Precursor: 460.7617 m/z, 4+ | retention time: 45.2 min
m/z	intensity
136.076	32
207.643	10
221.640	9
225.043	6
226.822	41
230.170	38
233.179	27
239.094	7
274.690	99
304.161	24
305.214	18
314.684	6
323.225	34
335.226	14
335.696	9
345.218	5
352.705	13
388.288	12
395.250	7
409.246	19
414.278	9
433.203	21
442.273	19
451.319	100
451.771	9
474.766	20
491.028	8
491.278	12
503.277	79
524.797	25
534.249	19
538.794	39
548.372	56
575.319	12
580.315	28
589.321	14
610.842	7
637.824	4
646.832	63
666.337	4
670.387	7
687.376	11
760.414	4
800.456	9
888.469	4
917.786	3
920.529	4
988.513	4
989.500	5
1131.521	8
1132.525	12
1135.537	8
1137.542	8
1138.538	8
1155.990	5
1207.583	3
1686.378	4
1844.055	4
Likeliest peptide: [+304.2071]-NREIMGATDPK[+304.2071] (confident)
Calculated monoisotopic mass: 1839.0170 Da
Error: +0.4 ppm
Cleavages seen: 8 of 10
From protein: Nucleoside diphosphate kinase (ndk, Q6MGU4)
Protein positions: 86-96
Organism: Bdellovibrio bacteriovorus
Neutral mass: 1839.018 Da
Order taken from the database: N1-E3
Matched peaks: 274.690 y2^2, 305.214 tag ion, 352.705 b3^2, 409.246 b4^2, 451.319 y1, 474.766 b5^2, 503.277 b6^2, 538.794 b7^2, 548.372 y2, 580.315 b8-H2O^2, 589.321 b8^2, 637.824 b9-H2O^2, 646.832 b9^2, 687.376 b3-NH3, 800.456 b4-NH3, 988.513 b6-NH3

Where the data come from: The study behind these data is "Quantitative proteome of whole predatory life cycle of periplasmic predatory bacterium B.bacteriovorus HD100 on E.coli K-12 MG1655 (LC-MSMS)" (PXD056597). In terms of species, the sample is from Bdellovibrio bacteriovorus HD100. Experimental condition: strain: HD100 and K-12 MG1655; material: cell pellet; genotype: wild type; medium: Ca/HEPES buffer. The proteins were cleaved with trypsin. The mass spectrometer was Orbitrap Fusion Lumos.